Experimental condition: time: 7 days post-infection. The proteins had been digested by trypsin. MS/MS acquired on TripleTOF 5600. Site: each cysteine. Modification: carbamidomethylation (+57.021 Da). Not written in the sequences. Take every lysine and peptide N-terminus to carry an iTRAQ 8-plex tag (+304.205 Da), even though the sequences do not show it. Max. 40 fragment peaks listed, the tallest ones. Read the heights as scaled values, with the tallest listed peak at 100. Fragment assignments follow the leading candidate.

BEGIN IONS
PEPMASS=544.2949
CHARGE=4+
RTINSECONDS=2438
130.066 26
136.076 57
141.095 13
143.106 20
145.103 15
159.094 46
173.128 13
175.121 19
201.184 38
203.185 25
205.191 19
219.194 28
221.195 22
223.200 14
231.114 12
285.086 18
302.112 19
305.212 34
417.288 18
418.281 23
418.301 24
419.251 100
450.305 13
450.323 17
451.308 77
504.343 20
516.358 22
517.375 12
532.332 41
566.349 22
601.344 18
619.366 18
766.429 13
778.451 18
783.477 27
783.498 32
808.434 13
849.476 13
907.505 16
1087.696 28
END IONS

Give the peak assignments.
451.308 y1 +K
566.349 y2 +D
808.434 y5 +GGQ
907.505 y6 +V
419.251 b1 +N
532.332 b2 +I
619.366 b3 +S
766.429 b4 +F
601.344 b3-H2O
849.476 b5-H2O
504.343 a2
159.094 imm. W
305.212 intact tag

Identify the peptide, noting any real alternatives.
NISFTVWDVGGQDK
Probability: 99%